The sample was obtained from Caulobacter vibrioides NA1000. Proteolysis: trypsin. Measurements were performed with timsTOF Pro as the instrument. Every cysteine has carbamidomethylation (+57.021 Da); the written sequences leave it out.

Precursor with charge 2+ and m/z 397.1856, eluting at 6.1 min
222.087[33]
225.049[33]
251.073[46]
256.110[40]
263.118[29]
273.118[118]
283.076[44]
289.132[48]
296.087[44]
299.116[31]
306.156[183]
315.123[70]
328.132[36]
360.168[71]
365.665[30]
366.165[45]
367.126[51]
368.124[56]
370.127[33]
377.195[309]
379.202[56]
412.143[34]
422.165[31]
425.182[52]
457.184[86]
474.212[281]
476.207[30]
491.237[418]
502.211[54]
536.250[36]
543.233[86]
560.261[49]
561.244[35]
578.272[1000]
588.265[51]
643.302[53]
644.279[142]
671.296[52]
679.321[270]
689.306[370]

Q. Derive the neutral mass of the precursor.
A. That works out to 792.357 Da: (m/z − 1.00728) × 2.

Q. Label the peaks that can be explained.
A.
  306.156 y2
  377.195 y3
  491.237 y4
  578.272 y5
  679.321 y6
  289.132 y2-NH3
  360.168 y3-NH3
  474.212 y4-NH3
  560.261 y5-H2O
  561.244 y5-NH3
  273.118 internal-SNA

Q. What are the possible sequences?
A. NTSNAMR
Est. probability: 99%

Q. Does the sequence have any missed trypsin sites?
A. None present.

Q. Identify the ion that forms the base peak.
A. m/z 578.272 = y5; the last 5 residues (SNAMR), charge 1+.

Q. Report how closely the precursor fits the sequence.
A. Theory gives m/z 397.1847; the error is then +2.3 ppm.